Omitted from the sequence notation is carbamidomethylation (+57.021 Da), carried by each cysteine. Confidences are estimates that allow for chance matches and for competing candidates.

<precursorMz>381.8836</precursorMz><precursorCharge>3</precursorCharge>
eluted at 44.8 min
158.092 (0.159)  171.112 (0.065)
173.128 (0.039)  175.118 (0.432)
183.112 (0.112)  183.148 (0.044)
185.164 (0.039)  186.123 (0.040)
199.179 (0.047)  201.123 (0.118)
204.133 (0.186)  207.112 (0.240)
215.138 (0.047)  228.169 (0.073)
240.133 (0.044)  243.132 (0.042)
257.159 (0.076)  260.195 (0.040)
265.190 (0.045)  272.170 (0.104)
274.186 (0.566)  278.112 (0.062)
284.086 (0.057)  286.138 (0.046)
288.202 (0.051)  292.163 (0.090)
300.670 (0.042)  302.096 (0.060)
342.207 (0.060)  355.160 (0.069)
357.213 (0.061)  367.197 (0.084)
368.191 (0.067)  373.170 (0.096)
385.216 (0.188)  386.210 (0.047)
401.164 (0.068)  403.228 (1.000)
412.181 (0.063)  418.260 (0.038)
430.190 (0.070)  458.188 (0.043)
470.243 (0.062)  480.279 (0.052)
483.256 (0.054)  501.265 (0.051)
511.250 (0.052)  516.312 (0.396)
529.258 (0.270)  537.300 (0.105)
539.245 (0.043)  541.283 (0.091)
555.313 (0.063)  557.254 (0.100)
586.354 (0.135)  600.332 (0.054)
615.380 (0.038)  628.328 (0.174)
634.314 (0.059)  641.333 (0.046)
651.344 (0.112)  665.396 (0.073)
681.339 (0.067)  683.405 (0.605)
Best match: VKEGDVIEVR
ID confidence: almost certain
Lower-ranked matches: none
Modifications: none
Chemical formula: C49H86N14O17
Precursor error: -0.5 ppm
Stretches of unproven order: V1-K2, G4-D5
Matched peaks:
ion	m/z
y3	403.23
y2	274.19
y1	175.12
y4	516.31
b5	529.26
y3-H2O	385.22
b6	628.33
y1-NH3	158.09
y2-NH3	257.16
b2	228.17
int KEGD	430.19
int EGDV	401.16
b3	357.21
int EGD	302.10
int EGD-H2O	284.09
a6	600.33
b5-H2O	511.25
a5	501.27
int IE-CO	215.14
int IE	243.13
y5	615.38

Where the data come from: Peptides were generated by digestion with trypsin. Data acquired on Q Exactive.